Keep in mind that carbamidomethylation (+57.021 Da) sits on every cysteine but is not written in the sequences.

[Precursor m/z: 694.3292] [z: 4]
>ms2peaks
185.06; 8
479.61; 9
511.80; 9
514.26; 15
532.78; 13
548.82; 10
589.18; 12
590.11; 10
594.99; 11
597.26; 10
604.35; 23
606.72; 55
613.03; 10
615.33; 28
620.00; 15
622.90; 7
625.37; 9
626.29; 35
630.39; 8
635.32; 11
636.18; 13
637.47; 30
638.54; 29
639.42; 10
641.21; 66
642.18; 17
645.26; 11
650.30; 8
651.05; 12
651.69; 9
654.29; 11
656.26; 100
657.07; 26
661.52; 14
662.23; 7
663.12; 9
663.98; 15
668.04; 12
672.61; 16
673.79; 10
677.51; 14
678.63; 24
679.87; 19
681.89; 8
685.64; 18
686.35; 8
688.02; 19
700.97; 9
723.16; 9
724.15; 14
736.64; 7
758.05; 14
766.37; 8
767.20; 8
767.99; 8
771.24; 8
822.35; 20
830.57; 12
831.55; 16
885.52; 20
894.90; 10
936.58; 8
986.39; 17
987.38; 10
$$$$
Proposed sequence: R(+10)K(+8)DTTSDK(+8)DDSLGSQQTNEQCAQK(+8)
Match probability: 0.99
Elemental formula: C82[13C]24H178N26[15N]10O47S | Calculated mass: 2773.2874 Da | Precursor mass error: +0.1 ppm | Matched intensity: 11% | From protein: Nuclear autoantigen Sp-100 (SP100, P23497) | Location: 218-241 | Organism: Homo sapiens | Precursor neutral mass: 2773.288 Da | Stretches of unproven order: R1-D7, K8-D10, S11-Q16, E19-Q20, C21-K24
Matched peaks:
y4	514.26
b10(2+)	594.99
y6	771.24
b7	822.35
y7	885.52
b16(2+)	894.90
b17-H2O(2+)	936.58
y8	986.39
y8+i	987.38

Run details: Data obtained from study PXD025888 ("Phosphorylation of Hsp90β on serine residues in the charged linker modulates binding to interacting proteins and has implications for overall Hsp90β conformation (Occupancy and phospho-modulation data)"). Sample source (organism): Homo sapiens. The instrument used was Orbitrap Fusion. Fragments were measured at unit resolution, so match them within 0.5 m/z.